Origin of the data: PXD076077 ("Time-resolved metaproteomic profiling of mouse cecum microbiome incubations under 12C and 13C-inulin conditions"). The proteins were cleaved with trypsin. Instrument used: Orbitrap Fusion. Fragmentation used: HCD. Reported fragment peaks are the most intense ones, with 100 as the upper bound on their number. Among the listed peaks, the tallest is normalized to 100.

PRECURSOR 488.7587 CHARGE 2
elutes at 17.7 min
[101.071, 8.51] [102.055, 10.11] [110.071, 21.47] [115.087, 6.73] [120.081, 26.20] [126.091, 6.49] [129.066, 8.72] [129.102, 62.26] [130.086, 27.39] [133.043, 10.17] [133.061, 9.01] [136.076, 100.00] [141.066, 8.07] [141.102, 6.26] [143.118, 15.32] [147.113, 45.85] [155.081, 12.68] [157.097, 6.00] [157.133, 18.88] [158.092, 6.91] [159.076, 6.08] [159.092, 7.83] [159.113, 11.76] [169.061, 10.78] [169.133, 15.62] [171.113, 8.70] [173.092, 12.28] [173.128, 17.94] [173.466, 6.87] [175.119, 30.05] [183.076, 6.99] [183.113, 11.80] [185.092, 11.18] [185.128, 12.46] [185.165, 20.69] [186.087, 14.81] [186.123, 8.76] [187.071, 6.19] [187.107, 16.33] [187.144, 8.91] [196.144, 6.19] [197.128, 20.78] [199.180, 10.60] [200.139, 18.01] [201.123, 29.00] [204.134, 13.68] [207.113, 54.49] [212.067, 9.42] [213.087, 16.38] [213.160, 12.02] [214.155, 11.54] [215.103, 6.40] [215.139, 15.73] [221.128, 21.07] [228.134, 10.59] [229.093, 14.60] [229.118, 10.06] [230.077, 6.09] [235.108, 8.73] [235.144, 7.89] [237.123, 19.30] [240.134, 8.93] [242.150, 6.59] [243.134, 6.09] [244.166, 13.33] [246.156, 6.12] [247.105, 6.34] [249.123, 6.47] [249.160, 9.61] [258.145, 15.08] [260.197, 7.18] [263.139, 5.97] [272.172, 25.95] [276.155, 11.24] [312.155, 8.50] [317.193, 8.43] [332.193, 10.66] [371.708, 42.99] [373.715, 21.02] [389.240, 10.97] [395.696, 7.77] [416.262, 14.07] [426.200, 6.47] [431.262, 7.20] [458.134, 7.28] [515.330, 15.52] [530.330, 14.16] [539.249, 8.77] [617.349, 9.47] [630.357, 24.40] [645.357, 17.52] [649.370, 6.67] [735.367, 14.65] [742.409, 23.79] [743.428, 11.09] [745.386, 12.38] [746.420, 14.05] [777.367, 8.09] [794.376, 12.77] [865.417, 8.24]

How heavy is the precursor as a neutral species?
The m/z less the proton mass (1.00728), all multiplied by 2, is 975.503 Da.

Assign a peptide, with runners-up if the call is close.
AYPDVVNAK
How sure: 0.99
Alternative assignments: none

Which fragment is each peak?
147.113 -> y1, 332.193 -> y3, 431.262 -> y4, 530.330 -> y5, 645.357 -> y6, 742.409 -> y7, 371.708 -> y7(2+), 235.108 -> b2, 129.102 -> y1-H2O, 130.086 -> y1-NH3, 200.139 -> y2-H2O, 201.123 -> y2-NH3, 207.113 -> a2, 312.155 -> int PDV, 136.076 -> imm Y

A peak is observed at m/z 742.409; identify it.
The ion at m/z 742.409 is y7, corresponding to the last 7 residues (PDVVNAK), charge 1+.